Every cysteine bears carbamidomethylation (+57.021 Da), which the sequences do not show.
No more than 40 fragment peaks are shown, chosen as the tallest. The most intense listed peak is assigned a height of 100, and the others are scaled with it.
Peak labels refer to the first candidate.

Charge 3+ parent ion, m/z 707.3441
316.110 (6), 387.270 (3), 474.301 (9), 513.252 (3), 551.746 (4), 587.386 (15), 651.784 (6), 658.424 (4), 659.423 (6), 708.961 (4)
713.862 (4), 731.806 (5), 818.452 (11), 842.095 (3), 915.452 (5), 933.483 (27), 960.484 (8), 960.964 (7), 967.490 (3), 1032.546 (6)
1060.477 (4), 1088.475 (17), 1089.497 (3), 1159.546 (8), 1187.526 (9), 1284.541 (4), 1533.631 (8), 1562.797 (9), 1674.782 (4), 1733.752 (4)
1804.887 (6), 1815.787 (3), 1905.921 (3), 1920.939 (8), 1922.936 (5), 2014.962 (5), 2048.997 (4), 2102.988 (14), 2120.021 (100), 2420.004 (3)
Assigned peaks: 316.110 = b3, 387.270 = y3, 474.301 = y4, 587.386 = y5, 651.784 = b12++, 658.424 = y6, 731.806 = b13++, 818.452 = y7, 933.483 = y8, 960.484 = y17++, 1032.546 = y9, 1060.477 = a10, 1088.475 = b10, 1159.546 = a11, 1187.526 = b11, 1284.541 = b12-H2O, 1533.631 = b14, 1562.797 = y14, 1674.782 = y15-NH3, 1733.752 = b16, 1804.887 = y16, 2048.997 = y18, 2120.021 = precursor
Best match: AEDIEHHAGQVDCALSLVR - confident, 99%
Elemental formula: C88H142N28O31S | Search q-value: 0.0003 | Protein: Neuroblastoma amplified sequence (Nbas, E9Q411) | Residues: 849-867 | Neutral mass: 2119.010 Da

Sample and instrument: Sample from Mus musculus. Sample details: material: sperm from caudal epididymis; time: 8 weeks old; multiplexed genotypes: Tmem232 knockout and wild type. The peptides result from digestion with trypsin. The measurements were made on timsTOF Pro. Processing: isotope clusters collapsed and converted to charge 1; other peaks left as measured.